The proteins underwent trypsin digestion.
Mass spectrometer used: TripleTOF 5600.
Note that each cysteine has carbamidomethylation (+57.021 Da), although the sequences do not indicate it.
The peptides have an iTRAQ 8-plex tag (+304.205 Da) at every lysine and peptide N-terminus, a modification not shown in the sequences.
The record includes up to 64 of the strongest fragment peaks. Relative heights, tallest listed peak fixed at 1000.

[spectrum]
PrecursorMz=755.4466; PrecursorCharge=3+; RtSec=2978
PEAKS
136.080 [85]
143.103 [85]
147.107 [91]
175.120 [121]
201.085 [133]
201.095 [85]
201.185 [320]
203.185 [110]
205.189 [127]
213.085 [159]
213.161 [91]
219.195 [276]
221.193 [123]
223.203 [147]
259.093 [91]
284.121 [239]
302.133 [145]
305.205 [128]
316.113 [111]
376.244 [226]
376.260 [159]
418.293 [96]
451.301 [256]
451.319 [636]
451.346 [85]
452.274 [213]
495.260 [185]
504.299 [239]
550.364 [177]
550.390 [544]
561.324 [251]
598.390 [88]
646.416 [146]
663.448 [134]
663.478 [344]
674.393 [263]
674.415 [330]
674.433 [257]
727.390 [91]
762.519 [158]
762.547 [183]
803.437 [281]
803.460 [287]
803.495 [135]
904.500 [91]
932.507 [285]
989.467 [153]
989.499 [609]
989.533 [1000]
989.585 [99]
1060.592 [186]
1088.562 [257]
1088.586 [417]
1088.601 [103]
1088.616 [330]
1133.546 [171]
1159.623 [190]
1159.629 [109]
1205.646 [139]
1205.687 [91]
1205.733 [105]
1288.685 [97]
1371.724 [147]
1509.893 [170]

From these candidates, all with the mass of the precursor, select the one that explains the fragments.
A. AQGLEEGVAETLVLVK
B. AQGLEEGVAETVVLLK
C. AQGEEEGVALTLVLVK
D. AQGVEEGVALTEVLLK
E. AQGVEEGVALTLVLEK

A fits best. Match counts for b and y ions: 14 for A, 11 for B, 8 for C, 4 for D and 4 for E.

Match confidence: 99%
Annotated peaks:
mz,ion
451.319,y1
550.390,y2
663.478,y3
762.547,y4
376.244,b1
504.299,b2
561.324,b3
674.415,b4
803.460,b5
932.507,b6
989.533,b7
1088.586,b8
1159.629,b9
1288.685,b10
1371.724,b11-H2O
1060.592,a8
316.113,EEG internal